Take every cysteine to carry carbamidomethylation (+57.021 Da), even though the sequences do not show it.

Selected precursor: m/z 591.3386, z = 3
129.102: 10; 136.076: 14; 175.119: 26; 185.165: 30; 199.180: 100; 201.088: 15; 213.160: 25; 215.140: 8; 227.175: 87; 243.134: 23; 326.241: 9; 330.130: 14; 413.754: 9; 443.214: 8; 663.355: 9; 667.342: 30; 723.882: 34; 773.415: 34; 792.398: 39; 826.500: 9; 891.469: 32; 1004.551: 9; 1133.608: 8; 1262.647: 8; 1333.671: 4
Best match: LLVLAEELVESCLKR, 0.99
Chemical formula: C78H138N20O24S; Calculated mass: 1770.9914 Da; Bonds covered: 9 of 14; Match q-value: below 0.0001; Protein match: Isoleucine--tRNA ligase (ileS, Q88Q92); Location: 267-281; Organism: Pseudomonas putida; Neutral mass: 1770.994 Da
Ion assignments: y(1) 175.12, y(5) 663.36, y(6) 792.40, y(7) 891.47, y(8) 1004.55, y(10) 1262.65, y(11) 1333.67, y(11)++ 667.34, y(12)++ 723.88, y(13)++ 773.42, b(2) 227.18, b(3) 326.24, a(2) 199.18, internal LV-CO 185.17, internal AE 201.09, internal LV 213.16, internal EL-CO 215.14, internal EL 243.13, internal AEE 330.13, internal LAEE 443.21

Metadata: Sample from Pseudomonas putida KT2440. The sample: strain: PaW85 (KT2440 isogenic); material: whole cells; genotype: truA deletion; medium: M9 glucose + casamino acids; time: mid-log phase. Proteins were proteolysed with trypsin. Instrument: LTQ Orbitrap XL.